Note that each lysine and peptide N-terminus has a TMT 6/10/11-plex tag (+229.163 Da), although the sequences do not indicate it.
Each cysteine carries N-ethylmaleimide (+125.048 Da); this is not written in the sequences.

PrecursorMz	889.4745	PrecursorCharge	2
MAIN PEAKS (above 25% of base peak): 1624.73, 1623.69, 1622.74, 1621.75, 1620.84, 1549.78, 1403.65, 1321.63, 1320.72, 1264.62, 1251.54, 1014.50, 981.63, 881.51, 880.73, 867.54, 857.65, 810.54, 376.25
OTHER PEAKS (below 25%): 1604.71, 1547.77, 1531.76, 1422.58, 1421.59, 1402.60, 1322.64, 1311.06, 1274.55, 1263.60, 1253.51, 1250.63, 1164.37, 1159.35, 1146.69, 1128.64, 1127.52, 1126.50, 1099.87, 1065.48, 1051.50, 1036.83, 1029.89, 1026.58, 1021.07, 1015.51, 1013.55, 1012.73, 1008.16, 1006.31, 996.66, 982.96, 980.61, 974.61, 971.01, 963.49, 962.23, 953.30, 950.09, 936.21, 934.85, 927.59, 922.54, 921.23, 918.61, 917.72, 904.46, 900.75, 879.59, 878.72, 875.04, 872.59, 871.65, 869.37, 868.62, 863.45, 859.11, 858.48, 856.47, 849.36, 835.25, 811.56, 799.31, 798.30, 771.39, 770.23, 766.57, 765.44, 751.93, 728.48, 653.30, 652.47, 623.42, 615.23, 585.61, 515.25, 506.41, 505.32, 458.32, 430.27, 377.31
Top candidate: CGPWTNLFEK
P(correct): 0.99
Other possibilities: -
Modified residues: only the fixed ones
Elemental formula: C77[13C]8H126N16[15N]2O21S
Precursor error: +3.9 ppm
Source protein: Lipid droplet-associated hydrolase (Ldah, Q8BVA5)
Protein positions: 28-37
Taxon: Mus musculus
Measured neutral mass: 1776.934 Da
Order taken from the database: P3-W4
Fragment matches: y1 (376.25), a1 (430.27), b1 (458.32), y2 (505.32), b2 (515.25), y3 (652.47), y4 (765.44), b4 (798.30), y5 (879.59), precursor-H2O++ (880.73), y6 (980.61), b6 (1013.55), b7 (1126.50), y8 (1263.60), y9 (1320.72), b9 (1402.60)

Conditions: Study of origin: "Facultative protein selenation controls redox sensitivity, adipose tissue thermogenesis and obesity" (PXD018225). This sample is of Mus musculus origin. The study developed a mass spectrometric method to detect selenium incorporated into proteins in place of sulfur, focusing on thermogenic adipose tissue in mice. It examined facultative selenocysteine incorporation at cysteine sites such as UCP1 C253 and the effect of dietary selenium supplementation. The peptides come from proteins digested with trypsin. The spectra come from LTQ Orbitrap Velos, and fragmentation was by CID. Fragment m/z values are accurate only to about 0.5.